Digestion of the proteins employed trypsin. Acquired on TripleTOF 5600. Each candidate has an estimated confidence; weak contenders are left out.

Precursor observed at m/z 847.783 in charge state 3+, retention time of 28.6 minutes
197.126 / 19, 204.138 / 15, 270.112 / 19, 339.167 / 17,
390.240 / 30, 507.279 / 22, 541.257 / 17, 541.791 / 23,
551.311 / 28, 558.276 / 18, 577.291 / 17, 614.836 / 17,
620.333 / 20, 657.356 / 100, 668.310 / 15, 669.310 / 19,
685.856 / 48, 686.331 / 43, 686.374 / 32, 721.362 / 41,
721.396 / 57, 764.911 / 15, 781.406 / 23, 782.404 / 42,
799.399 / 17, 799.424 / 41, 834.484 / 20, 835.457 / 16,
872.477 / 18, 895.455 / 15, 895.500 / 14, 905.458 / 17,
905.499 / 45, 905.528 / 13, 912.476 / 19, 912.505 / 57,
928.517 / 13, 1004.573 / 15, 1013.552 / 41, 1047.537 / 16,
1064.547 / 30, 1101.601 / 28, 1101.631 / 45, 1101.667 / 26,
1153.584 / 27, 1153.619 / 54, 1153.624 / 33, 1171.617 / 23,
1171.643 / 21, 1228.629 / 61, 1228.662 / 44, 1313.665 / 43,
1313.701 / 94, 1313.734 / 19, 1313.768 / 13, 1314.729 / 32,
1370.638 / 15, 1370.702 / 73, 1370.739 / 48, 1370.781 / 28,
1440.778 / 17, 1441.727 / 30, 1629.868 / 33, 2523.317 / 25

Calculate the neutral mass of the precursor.
2540.327 Da, where the mass equals 3 times (m/z − 1.00728).

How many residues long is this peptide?
Length: 25 residues.

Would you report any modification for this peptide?
Modifications to report: none.

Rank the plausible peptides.
1. QLNMAQIITSAGPDPVAITTESVGK (confident, 99%)

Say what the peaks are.
657.356 = y13(2+), 1313.701 = y13, 1370.702 = y14, 1228.629 = b12, 721.396 = y15(2+), 912.505 = b8, 1153.619 = b11-18, 685.856 = y14(2+), 905.499 = y9, 686.331 = b6, 782.404 = b7-17, 1013.552 = b9, 721.362 = y7, 799.424 = b7, 1629.868 = y17, 390.240 = y4, 1441.727 = y15, 1101.601 = y11, 551.311 = y11(2+), 781.406 = b7-18, 1171.617 = b11, 620.333 = y6, 669.310 = b6-17, 270.112 = int(GPD), 558.276 = b5, 339.167 = b3-17, 541.257 = b5-17, 895.455 = b8-17, 204.138 = y2, 668.310 = b6-18, 764.911 = y16(2+), 1004.573 = y10, 928.517 = y19(2+)

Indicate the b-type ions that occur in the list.
b5, b6, b7, b8, b9, b11 and b12.

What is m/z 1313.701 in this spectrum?
Ion y13 is the peak at m/z 1313.701: the last 13 residues (PDPVAITTESVGK), charge 1+.

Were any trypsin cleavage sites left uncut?
No.

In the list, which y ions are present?
y2, y4, y6, y7, y9, y10, y11, y13, y14, y15, y16, y17 and y19.